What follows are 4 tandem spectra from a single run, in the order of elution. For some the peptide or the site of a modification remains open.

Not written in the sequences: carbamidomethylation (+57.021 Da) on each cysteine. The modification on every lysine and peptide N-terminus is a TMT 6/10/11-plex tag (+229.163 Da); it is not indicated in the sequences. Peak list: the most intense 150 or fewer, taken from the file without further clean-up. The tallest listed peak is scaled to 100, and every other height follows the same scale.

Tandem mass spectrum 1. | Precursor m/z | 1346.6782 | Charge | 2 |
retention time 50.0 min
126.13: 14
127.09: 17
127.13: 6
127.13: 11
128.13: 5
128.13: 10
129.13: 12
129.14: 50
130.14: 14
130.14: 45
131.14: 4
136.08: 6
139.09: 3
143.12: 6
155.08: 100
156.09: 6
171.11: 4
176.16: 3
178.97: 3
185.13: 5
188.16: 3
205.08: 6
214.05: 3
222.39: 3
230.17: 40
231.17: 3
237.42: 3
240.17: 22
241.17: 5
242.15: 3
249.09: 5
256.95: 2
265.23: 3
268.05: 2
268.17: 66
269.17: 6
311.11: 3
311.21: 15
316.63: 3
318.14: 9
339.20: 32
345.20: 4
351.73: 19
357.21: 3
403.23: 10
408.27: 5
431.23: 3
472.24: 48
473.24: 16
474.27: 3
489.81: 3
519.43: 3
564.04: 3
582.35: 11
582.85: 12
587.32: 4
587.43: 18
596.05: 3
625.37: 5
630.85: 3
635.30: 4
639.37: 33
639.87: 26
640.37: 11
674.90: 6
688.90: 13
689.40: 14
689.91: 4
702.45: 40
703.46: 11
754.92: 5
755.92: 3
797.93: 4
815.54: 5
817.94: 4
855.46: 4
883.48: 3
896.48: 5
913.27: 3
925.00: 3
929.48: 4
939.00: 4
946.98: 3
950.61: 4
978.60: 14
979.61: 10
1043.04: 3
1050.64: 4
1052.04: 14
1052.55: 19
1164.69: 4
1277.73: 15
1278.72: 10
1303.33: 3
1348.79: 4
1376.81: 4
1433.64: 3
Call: KDLYANNVMSGGTTM[+15.9949]YPGIAD (strong)
Mods: oxidation on M15
Formula: C111[13C]8H188N26[15N]2O38S2
Calculated mass: 2691.3290 Da
Error: +4.8 ppm
Cleavages seen: 10 of 20
Cleavage: one end was not made by the enzyme
Ions assigned:
- 205.08: y2
- 472.24: y5
- 635.30: y6
- 587.43: b1
- 702.45: b2
- 815.54: b3
- 978.60: b4
- 1277.73: b7
- 1376.81: b8
- 797.93: b10^2
- 896.48: b13-18^2
- 950.61: a4
- 242.15: internal GIA
- 268.17: internal PGI
- 318.14: internal YPG
- 339.20: internal PGIA
- 431.23: internal YPGI
- 136.08: immonium Y
- 230.17: cleaved tag
- 126.13: reporter
- 127.13: reporter
- 127.13: reporter
- 128.13: reporter
- 128.13: reporter
- 129.13: reporter
- 129.14: reporter
- 130.14: reporter
- 130.14: reporter
- 131.14: reporter
- 231.17: cleaved tag M+1
- 269.17: internal PGI M+1
- 473.24: y5 M+1
- 703.46: b2 M+1
- 979.61: b4 M+1
- 1278.72: b7 M+1

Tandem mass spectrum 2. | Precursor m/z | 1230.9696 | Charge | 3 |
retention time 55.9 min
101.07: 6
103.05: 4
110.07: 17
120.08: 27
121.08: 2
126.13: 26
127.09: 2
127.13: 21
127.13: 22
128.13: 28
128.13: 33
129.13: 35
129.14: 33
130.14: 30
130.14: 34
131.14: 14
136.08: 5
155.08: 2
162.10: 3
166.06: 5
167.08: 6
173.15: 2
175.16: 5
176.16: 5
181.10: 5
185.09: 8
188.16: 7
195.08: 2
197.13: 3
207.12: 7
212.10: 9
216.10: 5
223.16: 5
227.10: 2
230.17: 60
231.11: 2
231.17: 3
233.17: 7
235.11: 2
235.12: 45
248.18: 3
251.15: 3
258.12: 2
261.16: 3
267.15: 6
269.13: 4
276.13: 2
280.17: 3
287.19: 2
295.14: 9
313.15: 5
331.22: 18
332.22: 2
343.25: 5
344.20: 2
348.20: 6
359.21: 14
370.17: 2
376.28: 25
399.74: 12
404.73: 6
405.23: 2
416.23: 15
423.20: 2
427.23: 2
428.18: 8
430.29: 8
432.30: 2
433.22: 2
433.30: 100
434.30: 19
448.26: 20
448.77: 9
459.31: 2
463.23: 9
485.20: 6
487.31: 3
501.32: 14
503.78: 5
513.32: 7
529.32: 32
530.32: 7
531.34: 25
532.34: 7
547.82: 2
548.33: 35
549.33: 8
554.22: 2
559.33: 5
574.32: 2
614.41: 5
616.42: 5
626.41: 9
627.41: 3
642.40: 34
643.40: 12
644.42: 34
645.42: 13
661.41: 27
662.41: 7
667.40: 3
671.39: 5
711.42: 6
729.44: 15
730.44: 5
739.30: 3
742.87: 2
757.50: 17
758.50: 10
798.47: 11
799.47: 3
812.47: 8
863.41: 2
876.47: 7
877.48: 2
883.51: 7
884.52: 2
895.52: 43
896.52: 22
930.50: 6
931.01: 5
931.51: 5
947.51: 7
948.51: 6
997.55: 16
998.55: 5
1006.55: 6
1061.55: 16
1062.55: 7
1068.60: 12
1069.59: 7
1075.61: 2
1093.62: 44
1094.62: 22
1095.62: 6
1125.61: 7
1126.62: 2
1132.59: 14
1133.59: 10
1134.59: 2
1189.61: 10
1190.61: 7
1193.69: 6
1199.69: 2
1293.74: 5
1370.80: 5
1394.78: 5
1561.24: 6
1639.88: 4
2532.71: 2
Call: EGLLSM[+15.9949]ANAGPNTN[+0.9840]GSQFFITTVPTPHLDGK isolated at M+1 (moderate); or EGLLSM[+15.9949]ANAGPN[+0.9840]TNGSQFFITTVPTPHLDGK isolated at M+1 (very weak)
Ions assigned, assuming the first:
- 376.28: y1
- 433.30: y2
- 548.33: y3
- 661.41: y4
- 798.47: y5
- 399.74: y5^2
- 895.52: y6
- 448.26: y6^2
- 1093.62: y8
- 1293.74: y10
- 1394.78: y11
- 359.21: b1
- 416.23: b2
- 529.32: b3
- 642.40: b4
- 729.44: b5
- 876.47: b6
- 947.51: b7
- 1061.55: b8
- 1132.59: b9
- 1189.61: b10
- 1075.61: y8-18
- 711.42: b5-18
- 812.47: b6-64
- 883.51: b7-64
- 997.55: b8-64
- 1125.61: b10-64
- 331.22: a1
- 501.32: a3
- 614.41: a4
- 127.09: internal GP-28
- 155.08: internal GP
- 197.13: internal VP
- 207.12: internal PH-28
- 212.10: internal PN
- 216.10: internal NT
- 223.16: internal HL-28
- 233.17: internal FI-28
- 235.12: internal PH
- 251.15: internal HL
- 261.16: internal FI
- 267.15: internal FF-28
- 269.13: internal GPN
- 276.13: internal QF
- 295.14: internal FF
- 313.15: internal PNT
- 348.20: internal PHL
- 370.17: internal GPNT
- 423.20: internal QFF
- 428.18: internal PNTN[+0.9840]
- 433.22: internal PTPH
- 463.23: internal PHLD
- 485.20: internal PNTN[+0.9840]G
- 101.07: immonium Q
- 110.07: immonium H
- 120.08: immonium F
- 230.17: cleaved tag
- 126.13: reporter
- 127.13: reporter
- 127.13: reporter
- 128.13: reporter
- 128.13: reporter
- 129.13: reporter
- 129.14: reporter
- 130.14: reporter
- 130.14: reporter
- 131.14: reporter
- 121.08: immonium F M+1
- 231.17: cleaved tag M+1
- 332.22: a1 M+1
- 434.30: y2 M+1
- 448.77: y6^2 M+1
- 530.32: b3 M+1
- 549.33: y3 M+1
- 643.40: b4 M+1
- 662.41: y4 M+1
- 730.44: b5 M+1
- 799.47: y5 M+1
- 877.48: b6 M+1
- 884.52: b7-64 M+1
- 896.52: y6 M+1
- 948.51: b7 M+1
- 998.55: b8-64 M+1
- 1062.55: b8 M+1
- 1094.62: y8 M+1
- 1095.62: y8 M+2
- 1126.62: b10-64 M+1
- 1133.59: b9 M+1
- 1134.59: b9 M+2
- 1190.61: b10 M+1

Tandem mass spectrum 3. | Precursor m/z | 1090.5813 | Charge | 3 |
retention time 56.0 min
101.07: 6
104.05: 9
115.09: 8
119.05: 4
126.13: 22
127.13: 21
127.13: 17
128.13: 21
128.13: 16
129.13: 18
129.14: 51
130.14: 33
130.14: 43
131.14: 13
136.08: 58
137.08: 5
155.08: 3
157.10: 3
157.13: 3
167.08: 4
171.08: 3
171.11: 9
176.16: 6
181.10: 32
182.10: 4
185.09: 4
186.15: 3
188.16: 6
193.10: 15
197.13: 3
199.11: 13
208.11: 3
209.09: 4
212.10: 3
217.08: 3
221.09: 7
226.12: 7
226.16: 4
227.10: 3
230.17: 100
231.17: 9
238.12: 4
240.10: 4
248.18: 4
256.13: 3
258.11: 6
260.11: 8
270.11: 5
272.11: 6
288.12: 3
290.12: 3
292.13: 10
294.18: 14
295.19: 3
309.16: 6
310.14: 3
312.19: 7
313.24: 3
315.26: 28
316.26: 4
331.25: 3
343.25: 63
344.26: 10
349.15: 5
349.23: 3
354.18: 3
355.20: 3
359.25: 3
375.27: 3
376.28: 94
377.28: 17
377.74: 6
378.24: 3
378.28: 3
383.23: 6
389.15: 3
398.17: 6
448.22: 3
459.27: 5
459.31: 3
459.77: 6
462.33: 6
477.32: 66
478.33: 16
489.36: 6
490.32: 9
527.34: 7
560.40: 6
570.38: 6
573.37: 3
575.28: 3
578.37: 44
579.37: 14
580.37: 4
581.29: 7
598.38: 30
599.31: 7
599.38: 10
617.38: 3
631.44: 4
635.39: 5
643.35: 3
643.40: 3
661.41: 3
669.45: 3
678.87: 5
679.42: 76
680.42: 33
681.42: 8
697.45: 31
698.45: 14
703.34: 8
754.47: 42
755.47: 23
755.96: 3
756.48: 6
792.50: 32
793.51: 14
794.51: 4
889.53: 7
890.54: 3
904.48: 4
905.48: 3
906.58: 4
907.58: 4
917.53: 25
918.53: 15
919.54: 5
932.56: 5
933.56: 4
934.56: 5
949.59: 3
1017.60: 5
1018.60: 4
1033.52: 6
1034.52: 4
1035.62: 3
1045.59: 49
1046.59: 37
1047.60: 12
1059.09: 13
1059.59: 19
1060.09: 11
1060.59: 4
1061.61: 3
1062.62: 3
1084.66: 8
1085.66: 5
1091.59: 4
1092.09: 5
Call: IPSAVGYQPTLATDMGTMQERITTTK isolated at M+1 (moderate); or IPSAVGYQPTLATDMGTMQ[+0.9840]ERITTTK (very weak)
Ions assigned, assuming the first:
- 376.28: y1
- 477.32: y2
- 578.37: y3
- 679.42: y4
- 792.50: y5
- 343.25: b1
- 527.34: b3
- 598.38: b4
- 697.45: b5
- 754.47: b6
- 917.53: b7
- 1045.59: b8
- 359.25: y1-17
- 459.31: y2-18
- 661.41: y4-18
- 315.26: a1
- 570.38: a4
- 669.45: a5
- 889.53: a7
- 1017.60: a8
- 157.10: internal VG
- 167.08: internal PS-18
- 171.11: internal AV
- 181.10: internal PT-18
- 185.09: internal PS
- 193.10: internal GY-28
- 199.11: internal PT
- 217.08: internal TD
- 221.09: internal GY
- 226.12: internal QP
- 238.12: internal PSA-18
- 240.10: internal QE-18
- 256.13: internal PSA
- 258.11: internal QE
- 260.11: internal MQ
- 270.11: internal ATD-18
- 272.11: internal MGT-18
- 288.12: internal ATD
- 290.12: internal MGT
- 292.13: internal YQ
- 294.18: internal PTL-18
- 312.19: internal PTL
- 349.15: internal GYQ
- 355.20: internal PSAV
- 383.23: internal PTLA
- 389.15: internal MQE
- 448.22: internal VGYQ
- 575.28: internal PSAVGY
- 599.31: internal PTLATD
- 101.07: immonium Q
- 104.05: immonium M
- 136.08: immonium Y
- 230.17: cleaved tag
- 126.13: reporter
- 127.13: reporter
- 127.13: reporter
- 128.13: reporter
- 128.13: reporter
- 129.13: reporter
- 129.14: reporter
- 130.14: reporter
- 130.14: reporter
- 131.14: reporter
- 137.08: immonium Y M+1
- 182.10: internal PT-18 M+1
- 231.17: cleaved tag M+1
- 295.19: internal PTL-18 M+1
- 316.26: a1 M+1
- 344.26: b1 M+1
- 377.28: y1 M+1
- 378.28: y1 M+2
- 478.33: y2 M+1
- 579.37: y3 M+1
- 599.38: b4 M+1
- 680.42: y4 M+1
- 681.42: y4 M+2
- 698.45: b5 M+1
- 755.47: b6 M+1
- 756.48: b6 M+2
- 793.51: y5 M+1
- 794.51: y5 M+2
- 890.54: a7 M+1
- 918.53: b7 M+1
- 919.54: b7 M+2
- 1018.60: a8 M+1
- 1046.59: b8 M+1
- 1047.60: b8 M+2

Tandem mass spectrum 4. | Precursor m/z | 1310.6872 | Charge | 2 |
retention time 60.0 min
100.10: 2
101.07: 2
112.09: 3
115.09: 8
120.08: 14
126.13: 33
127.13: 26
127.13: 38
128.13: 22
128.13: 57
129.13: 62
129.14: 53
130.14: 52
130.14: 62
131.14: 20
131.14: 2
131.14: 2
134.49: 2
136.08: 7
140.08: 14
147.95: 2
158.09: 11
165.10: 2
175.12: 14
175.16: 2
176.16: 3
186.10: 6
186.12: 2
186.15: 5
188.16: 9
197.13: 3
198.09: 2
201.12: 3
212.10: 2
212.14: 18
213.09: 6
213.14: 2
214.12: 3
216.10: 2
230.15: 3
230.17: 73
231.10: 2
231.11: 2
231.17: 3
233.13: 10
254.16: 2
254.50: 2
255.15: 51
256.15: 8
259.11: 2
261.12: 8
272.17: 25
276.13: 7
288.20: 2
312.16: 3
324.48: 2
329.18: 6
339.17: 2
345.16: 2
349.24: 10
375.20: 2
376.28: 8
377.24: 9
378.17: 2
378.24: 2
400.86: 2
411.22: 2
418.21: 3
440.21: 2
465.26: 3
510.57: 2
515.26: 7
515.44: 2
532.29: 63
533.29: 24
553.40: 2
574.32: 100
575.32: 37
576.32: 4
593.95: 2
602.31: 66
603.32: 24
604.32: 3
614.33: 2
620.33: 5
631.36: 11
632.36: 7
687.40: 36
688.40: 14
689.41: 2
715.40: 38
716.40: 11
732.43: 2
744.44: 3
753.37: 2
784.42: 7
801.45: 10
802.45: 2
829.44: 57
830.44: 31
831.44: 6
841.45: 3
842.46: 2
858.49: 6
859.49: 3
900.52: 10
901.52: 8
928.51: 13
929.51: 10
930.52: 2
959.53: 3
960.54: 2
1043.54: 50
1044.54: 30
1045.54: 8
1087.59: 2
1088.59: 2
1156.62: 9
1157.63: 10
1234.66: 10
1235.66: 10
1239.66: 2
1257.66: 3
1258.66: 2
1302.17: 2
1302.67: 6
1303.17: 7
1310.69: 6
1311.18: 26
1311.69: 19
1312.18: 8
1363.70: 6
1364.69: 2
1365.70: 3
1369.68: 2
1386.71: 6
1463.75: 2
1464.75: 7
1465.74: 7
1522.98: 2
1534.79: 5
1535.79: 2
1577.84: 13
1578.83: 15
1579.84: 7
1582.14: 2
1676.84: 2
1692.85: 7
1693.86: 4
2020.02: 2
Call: FD[-18.0106]GALNVDLTEFQTNLVPYPR (strong)
Mods: dehydration on D2
Formula: C118[13C]4H183N28[15N]O35
Calculated mass: 2619.3536 Da
Error: +2.4 ppm
Cleavages seen: 17 of 20
Ions assigned:
- 175.12: y1
- 272.17: y2
- 532.29: y4
- 631.36: y5
- 744.44: y6
- 858.49: y7
- 959.53: y8
- 1087.59: y9
- 1234.66: y10
- 1363.70: y11
- 1464.75: y12
- 1577.84: y13
- 1692.85: y14
- 377.24: b1
- 602.31: b4
- 715.40: b5
- 829.44: b6
- 928.51: b7
- 1043.54: b8
- 1156.62: b9
- 1257.66: b10
- 1386.71: b11
- 158.09: y1-17
- 254.16: y2-18
- 255.15: y2-17
- 418.21: y3-17
- 515.26: y4-17
- 614.33: y5-17
- 841.45: y7-17
- 1239.66: b10-18
- 1369.68: b11-17
- 349.24: a1
- 574.32: a4
- 687.40: a5
- 801.45: a6
- 900.52: a7
- 1302.17: precursor-17^2
- 1310.69: precursor^2
- 186.12: internal NV-28
- 197.13: internal VP
- 198.09: internal TN-18
- 213.09: internal TE-18
- 214.12: internal NV
- 216.10: internal TN
- 231.10: internal TE
- 233.13: internal PY-28
- 261.12: internal PY
- 276.13: internal FQ
- 329.18: internal TNL
- 339.17: internal D[-18.0106]GAL
- 378.17: internal TEF
- 101.07: immonium Q
- 112.09: immonium R-17
- 120.08: immonium F
- 136.08: immonium Y
- 230.17: cleaved tag
- 126.13: reporter
- 127.13: reporter
- 127.13: reporter
- 128.13: reporter
- 128.13: reporter
- 129.13: reporter
- 129.14: reporter
- 130.14: reporter
- 130.14: reporter
- 131.14: reporter
- 131.14: reporter
- 131.14: reporter
- 231.17: cleaved tag M+1
- 256.15: y2-17 M+1
- 378.24: b1 M+1
- 533.29: y4 M+1
- 575.32: a4 M+1
- 576.32: a4 M+2
- 603.32: b4 M+1
- 604.32: b4 M+2
- 632.36: y5 M+1
- 688.40: a5 M+1
- 716.40: b5 M+1
- 802.45: a6 M+1
- 830.44: b6 M+1
- 842.46: y7-17 M+1
- 859.49: y7 M+1
- 901.52: a7 M+1
- 929.51: b7 M+1
- 930.52: b7 M+2
- 960.54: y8 M+1
- 1044.54: b8 M+1
- 1045.54: b8 M+2
- 1088.59: y9 M+1
- 1157.63: b9 M+1
- 1235.66: y10 M+1
- 1258.66: b10 M+1
- 1302.67: precursor-17^2 M+1
- 1303.17: precursor-17^2 M+2
- 1364.69: y11 M+1
- 1365.70: y11 M+2
- 1578.83: y13 M+1
- 1579.84: y13 M+2
- 1693.86: y14 M+1

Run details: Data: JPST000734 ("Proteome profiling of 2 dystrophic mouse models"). Taxon: Mus musculus. Conditions of this sample: strain: C57BL/6 background; material: tibialis anterior muscle; health: mixed: healthy and Duchenne muscular dystrophy models; multiplexed genotypes: wild type, mdx, mdx52 (3 mice each); fraction: IEF fraction 39. Digested with trypsin. The mass spectrometer used was Q Exactive, with HCD as the fragmentation method.